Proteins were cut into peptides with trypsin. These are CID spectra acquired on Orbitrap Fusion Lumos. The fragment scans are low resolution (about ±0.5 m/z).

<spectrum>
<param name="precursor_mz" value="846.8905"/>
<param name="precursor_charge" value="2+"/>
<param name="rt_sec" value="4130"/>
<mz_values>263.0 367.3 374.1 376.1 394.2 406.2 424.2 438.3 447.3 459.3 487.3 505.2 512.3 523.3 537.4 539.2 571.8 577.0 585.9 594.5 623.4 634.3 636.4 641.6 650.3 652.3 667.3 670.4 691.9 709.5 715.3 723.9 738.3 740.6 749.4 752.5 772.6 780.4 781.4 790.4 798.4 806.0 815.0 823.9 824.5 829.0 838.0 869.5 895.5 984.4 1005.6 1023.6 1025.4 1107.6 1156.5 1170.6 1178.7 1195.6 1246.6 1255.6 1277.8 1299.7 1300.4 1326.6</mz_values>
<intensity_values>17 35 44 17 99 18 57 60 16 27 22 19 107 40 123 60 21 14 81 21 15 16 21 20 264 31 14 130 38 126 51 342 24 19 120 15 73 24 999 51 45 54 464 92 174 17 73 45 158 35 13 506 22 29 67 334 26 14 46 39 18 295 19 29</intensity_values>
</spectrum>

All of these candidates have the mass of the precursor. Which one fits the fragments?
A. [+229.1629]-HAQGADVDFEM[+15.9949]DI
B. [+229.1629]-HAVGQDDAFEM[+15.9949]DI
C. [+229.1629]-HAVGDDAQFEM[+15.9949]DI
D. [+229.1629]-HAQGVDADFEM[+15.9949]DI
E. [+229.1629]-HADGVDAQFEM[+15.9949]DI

C
Looking at matched b and y ions, we get 16 for A, 18 for B, 24 for C, 16 for D and 21 for E.

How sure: 99%
Matched peaks: {"367.3": "b1", "394.2": "y3", "438.3": "b2", "512.3": "b8 2+", "523.3": "y4", "537.4": "b3", "585.9": "b9 2+", "594.5": "b4", "650.3": "b10 2+", "652.3": "y5-H2O", "670.4": "y5", "709.5": "b5", "723.9": "b11 2+", "780.4": "y6-H2O", "781.4": "b12 2+", "798.4": "y6", "824.5": "b6", "838.0": "p-H2O 2+", "869.5": "y7", "895.5": "b7", "984.4": "y8", "1005.6": "b8-H2O", "1023.6": "b8", "1156.5": "y10", "1170.6": "b9", "1255.6": "y11", "1299.7": "b10", "1326.6": "y12"}